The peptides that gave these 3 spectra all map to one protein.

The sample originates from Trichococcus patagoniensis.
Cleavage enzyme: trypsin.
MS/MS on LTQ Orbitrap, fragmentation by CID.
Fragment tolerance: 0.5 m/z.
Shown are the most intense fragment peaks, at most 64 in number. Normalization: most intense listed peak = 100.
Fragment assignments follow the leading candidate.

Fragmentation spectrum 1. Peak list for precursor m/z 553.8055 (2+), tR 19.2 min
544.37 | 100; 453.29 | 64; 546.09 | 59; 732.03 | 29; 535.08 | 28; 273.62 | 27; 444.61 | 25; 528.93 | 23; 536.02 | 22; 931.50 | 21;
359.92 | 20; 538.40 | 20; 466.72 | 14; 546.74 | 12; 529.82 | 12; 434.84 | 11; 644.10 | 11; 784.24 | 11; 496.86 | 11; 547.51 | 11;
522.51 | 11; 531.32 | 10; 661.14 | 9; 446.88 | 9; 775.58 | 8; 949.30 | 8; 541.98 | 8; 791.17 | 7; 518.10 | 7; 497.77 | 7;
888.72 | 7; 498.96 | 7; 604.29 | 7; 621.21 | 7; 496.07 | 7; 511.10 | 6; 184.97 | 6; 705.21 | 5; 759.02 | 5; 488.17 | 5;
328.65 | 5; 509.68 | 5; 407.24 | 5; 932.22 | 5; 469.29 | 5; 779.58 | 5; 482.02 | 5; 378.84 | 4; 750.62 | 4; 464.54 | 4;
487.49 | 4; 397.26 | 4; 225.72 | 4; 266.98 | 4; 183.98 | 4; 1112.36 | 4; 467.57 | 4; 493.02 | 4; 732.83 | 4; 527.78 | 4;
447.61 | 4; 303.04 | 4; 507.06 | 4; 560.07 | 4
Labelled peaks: y8++ or b9++ = 466.72 | p-H2O++ = 544.37 | b6+ = 560.07 | y5+ = 604.29
Potential peptides:
1) SSSIQGIMKR, probability 95%

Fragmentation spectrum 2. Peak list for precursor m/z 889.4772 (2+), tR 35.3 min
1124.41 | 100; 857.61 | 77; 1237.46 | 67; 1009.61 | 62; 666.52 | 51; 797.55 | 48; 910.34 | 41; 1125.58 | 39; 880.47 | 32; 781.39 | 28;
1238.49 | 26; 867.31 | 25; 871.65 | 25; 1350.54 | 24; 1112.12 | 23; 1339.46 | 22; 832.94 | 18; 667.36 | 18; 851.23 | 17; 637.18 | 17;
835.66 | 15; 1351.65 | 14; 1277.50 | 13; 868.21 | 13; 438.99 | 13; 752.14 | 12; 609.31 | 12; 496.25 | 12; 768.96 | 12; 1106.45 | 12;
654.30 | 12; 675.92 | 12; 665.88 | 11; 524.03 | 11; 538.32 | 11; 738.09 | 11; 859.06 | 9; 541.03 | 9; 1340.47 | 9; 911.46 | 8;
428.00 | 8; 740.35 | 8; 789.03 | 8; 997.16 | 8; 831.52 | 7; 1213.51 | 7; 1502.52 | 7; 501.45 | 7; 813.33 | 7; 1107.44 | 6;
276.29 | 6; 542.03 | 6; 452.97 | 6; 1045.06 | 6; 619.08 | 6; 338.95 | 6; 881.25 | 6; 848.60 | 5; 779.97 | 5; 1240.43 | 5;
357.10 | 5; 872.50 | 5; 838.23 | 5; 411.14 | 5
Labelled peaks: b4-NH3+ = 411.14 | b4+ = 428.00 | y3+ = 438.99 | y8-H2O++ = 496.25 | b5-NH3+ = 524.03 | y4+ = 538.32 | b5+ = 541.03 | y10++ = 619.08 | b6-NH3+ = 637.18 | b6+ = 654.30 | y5+ = 666.52 | y5+ M+1 = 667.36 | y11++ = 675.92 | y12++ = 740.35 | b7-NH3+ = 752.14 | y6+ = 781.39 | y13++ = 797.55 | y14++ = 832.94 | b8-NH3+ = 851.23 | p-H2O++ = 880.47 | y7+ = 910.34 | y7+ M+1 = 911.46 | b9+ = 997.16 | y8+ = 1009.61 | y9-H2O+ = 1106.45 | y9+ = 1124.41 | y9+ M+1 = 1125.58 | y10+ = 1237.46 | y10+ M+1 = 1238.49 | b11+ = 1240.43 | b12+ = 1339.46 | b12+ M+1 = 1340.47 | y11+ = 1350.54 | y11+ M+1 = 1351.65 | b13+ = 1502.52
Potential peptides:
1) LANELLDVEDKVYTR, probability 99%

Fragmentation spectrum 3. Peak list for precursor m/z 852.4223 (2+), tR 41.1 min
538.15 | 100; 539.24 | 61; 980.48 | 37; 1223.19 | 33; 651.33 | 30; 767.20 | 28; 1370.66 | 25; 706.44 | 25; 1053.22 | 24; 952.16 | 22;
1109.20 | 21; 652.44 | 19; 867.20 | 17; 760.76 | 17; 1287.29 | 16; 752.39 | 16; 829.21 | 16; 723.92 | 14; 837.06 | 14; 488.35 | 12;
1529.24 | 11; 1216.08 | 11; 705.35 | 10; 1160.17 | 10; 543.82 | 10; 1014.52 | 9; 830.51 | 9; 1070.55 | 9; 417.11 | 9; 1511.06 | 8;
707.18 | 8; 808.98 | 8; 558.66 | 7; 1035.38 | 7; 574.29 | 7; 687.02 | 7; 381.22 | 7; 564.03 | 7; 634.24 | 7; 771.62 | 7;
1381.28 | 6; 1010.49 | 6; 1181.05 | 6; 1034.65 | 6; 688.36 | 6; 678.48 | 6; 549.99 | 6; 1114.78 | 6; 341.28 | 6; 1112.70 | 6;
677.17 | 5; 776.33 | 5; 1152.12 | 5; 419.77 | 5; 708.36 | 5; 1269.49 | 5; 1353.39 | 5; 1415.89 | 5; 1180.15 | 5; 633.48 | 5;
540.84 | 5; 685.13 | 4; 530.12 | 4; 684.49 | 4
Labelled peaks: y3+ = 417.11 | y5+ = 651.33 | b6-NH3+ = 707.18 | b6+ = 723.92 | y6+ = 752.39 | y12++ = 767.20 | b7+ = 837.06 | y7+ = 867.20 | b8+ = 952.16 | y8+ = 980.48 | b9-H2O+ = 1035.38 | b9+ = 1053.22 | y9+ = 1109.20 | b10+ = 1216.08 | y10+ = 1223.19 | b11-H2O+ = 1269.49 | b11+ = 1287.29 | y11-NH3+ = 1353.39 | b13+ = 1529.24
Potential peptides:
1) VAYFNELDTYAEIR, probability 99%

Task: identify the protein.
UDP-glucose 6-dehydrogenase (C8U37_10235, A0A2T5IQ34).

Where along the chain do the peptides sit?
VAYFNELDTYAEIR (209-222), SSSIQGIMKR (316-325), LANELLDVEDKVYTR (369-383).

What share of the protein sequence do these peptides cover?
39 of its 389 residues (10%).